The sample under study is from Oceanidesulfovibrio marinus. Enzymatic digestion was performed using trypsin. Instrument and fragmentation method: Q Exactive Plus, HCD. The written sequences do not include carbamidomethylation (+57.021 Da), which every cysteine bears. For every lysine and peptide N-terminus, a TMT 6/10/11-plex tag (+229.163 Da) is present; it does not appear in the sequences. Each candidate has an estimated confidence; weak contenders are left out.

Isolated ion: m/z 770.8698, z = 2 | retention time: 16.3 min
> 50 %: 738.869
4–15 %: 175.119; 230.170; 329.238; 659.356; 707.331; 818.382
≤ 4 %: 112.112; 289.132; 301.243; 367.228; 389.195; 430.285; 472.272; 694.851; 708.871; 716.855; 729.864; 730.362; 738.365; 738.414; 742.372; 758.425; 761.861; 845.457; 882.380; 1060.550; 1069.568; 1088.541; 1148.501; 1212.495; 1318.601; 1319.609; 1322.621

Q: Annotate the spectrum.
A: 175.119 y1; 230.170 tag ion; 289.132 y2-NH3; 301.243 a1; 329.238 b1; 389.195 y3-CH4SO; 430.285 b2; 659.356 b4; 738.869 parent-CH4SO^2; 758.425 b5; 761.861 parent-H2O^2; 818.382 y7-CH4SO; 845.457 b6; 882.380 y7; 1060.550 a8; 1088.541 b8; 1148.501 y10-CH4SO; 1212.495 y10

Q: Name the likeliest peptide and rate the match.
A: VTNDVSNEM(ox)MR, probability 85%; VTNDVSNEMM(ox)R, probability 10%
The fragments leave the site open.

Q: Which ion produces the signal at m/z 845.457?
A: m/z: 845.457 | Ion: b6 | Description: the first 6 residues (VTNDVS), charge 1+

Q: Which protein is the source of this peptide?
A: DNA-directed RNA polymerase subunit beta' (rpoC, A0A6P1ZI03), residues 682 to 692.

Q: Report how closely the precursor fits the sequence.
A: The error is +1.7 ppm, given a calculated m/z of 770.8685.

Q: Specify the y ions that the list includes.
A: y1, y7 and y10.